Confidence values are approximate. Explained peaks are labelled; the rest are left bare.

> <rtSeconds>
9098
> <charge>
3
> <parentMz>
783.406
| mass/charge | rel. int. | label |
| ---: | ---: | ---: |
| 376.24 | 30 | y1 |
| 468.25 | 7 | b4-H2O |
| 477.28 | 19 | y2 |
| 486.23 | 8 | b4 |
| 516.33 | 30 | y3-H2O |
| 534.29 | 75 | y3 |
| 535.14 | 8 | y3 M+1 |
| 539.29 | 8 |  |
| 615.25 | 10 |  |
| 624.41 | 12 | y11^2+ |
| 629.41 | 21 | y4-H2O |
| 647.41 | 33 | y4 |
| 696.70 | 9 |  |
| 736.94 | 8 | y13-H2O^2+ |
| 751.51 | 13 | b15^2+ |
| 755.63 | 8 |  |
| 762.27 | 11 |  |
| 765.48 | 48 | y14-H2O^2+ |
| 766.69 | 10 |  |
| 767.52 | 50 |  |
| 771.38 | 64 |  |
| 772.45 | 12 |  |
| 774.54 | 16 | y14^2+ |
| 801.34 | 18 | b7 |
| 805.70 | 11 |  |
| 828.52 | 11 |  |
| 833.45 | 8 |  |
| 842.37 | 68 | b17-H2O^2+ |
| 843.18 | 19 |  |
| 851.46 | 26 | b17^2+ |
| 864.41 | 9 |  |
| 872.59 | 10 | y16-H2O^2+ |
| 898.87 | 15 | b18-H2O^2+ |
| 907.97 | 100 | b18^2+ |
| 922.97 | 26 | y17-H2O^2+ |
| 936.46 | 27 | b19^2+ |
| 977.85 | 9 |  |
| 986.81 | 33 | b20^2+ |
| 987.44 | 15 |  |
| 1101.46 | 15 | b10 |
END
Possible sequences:
* EIGWTDVGGWTGQGGSILGTK[+229.1629] (prob. 0.90)
PTMs: a TMT 6/10/11-plex tag on K21 | Molecular formula: C102[13C]4H163N26[15N]O33 | Calculated mass: 2347.2011 Da | Intensity explained: 72% | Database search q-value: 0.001 | Protein match: ATP-dependent 6-phosphofructokinase, platelet type (PFKP, Q01813) | Taxon: Homo sapiens | Observed mass: 2347.196 Da

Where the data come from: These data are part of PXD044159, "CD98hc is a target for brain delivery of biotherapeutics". The origin of the sample is Homo sapiens. Proteolysis was carried out with trypsin. MS2 spectra: CID, acquired on Orbitrap Fusion. MS2 resolution: low (0.5 m/z tolerance).